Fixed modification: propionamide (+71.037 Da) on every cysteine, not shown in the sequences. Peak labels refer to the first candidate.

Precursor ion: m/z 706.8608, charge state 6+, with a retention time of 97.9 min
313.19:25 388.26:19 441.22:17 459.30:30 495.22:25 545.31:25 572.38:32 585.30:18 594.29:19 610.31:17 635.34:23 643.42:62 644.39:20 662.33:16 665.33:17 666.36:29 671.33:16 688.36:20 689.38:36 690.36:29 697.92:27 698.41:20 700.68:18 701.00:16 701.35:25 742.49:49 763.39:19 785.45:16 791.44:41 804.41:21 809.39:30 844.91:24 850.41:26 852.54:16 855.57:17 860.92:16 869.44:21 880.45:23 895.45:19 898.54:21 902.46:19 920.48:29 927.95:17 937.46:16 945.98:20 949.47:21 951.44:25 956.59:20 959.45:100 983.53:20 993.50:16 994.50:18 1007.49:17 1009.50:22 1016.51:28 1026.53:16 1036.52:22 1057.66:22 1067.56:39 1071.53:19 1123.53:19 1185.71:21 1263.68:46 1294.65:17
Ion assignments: b3 313.19, y4 388.26, y5 459.30, y6 572.38, y7 643.42, b12-H2O++ 662.33, b12++ 671.33, y14-H2O++ 697.92, y14-NH3++ 698.41, y8 742.49, b14++ 809.39, b15++ 844.91, y9 855.57, b17++ 959.45, b18-NH3++ 1007.49, y11 1057.66, y12 1185.71
Proposed sequence: AIQAYGM[+15.9949]KPHDIFEANDLFENGNMTQVQTTLVALAGLAK
Match probability: 0.90
Lower-ranked matches: none close
Formula: C187H295N49O59S2 | Precursor error: +4.3 ppm | Bond coverage: 13 of 38 | Organism: Homo sapiens | Order not shown by the fragments: A1-Q3, A4-I12, F13-E14, N16-D17, L18-V27, G36-K39

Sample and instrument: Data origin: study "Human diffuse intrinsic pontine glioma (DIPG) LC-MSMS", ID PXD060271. Species of origin: Homo sapiens. Digestion of the proteins employed trypsin. Fragment spectra were generated by HCD and measured on Q Exactive HF.